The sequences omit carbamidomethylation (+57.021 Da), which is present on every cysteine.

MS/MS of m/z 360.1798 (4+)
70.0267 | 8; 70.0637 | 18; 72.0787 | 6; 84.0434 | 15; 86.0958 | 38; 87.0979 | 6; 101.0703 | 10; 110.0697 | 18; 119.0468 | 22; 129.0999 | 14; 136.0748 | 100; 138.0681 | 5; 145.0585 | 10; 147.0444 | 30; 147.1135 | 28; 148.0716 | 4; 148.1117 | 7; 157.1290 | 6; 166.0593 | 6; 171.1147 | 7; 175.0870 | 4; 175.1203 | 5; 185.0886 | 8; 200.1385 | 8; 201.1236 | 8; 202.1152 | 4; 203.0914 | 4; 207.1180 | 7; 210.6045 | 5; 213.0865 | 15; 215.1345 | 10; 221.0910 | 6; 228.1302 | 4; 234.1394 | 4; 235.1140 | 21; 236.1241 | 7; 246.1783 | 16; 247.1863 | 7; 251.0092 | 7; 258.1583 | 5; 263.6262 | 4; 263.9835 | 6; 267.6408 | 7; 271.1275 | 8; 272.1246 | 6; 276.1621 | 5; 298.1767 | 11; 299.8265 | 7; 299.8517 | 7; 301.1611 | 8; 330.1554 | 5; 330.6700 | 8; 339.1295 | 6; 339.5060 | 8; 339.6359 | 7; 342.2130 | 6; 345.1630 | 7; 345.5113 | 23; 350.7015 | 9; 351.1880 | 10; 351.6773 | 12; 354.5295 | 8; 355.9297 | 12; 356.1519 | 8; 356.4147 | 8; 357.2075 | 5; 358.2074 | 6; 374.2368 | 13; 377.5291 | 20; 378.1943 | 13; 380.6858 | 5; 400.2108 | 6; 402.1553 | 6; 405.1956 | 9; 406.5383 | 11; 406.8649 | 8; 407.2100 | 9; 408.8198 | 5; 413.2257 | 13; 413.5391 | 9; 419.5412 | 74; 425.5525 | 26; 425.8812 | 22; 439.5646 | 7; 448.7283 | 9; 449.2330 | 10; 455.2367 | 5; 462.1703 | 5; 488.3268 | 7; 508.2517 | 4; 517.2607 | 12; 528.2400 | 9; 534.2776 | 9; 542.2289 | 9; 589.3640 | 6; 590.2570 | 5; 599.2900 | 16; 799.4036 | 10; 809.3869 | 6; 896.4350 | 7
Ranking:
* YGSPHPAVTDHTR (confident)
Mods: none; Elemental formula: C62H92N20O20; Intensity explained: 28%; Cleavages seen: 10 of 12; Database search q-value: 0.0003; Order not fixed by the main ion series: A7-V8, T9-D10
What each peak is: Imm-P (70.06), Imm-V (72.08), Imm-H (110.07), Imm-Y (136.07), y1 (175.12), y3++ (207.12), b2 (221.09), y2-H2O (258.16), y2 (276.16), y10+++ (377.53), y7++ (400.21), b8++ (405.20), y11+++ (406.54), y3 (413.23), y12+++ (425.55), y8++ (448.73), y8++ isotope (449.23), y9-H2O++ (508.25), y9++ (517.26), b5 (542.23), y7 (799.40), b8 (809.39)

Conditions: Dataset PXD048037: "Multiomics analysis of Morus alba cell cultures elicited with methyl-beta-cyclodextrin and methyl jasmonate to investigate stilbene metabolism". The biological source of the sample is Morus alba. Lyophilized cells washed, phenol protein extraction, methanol/ammonium acetate precipitation, trypsin digestion, C18 cleanup; Agilent 1290 UHPLC with AdvanceBio Peptide mapping column, 3-40% ACN gradient, 6550 iFunnel Q-TOF, Auto MS/MS top 20, label-free. The sample: material: suspension culture cells; extract: total protein, phenol extraction, tryptic digest. Proteins were digested with trypsin. Spectra from 6550 iFunnel Q-TOF LC/MS, fragmentation method CID.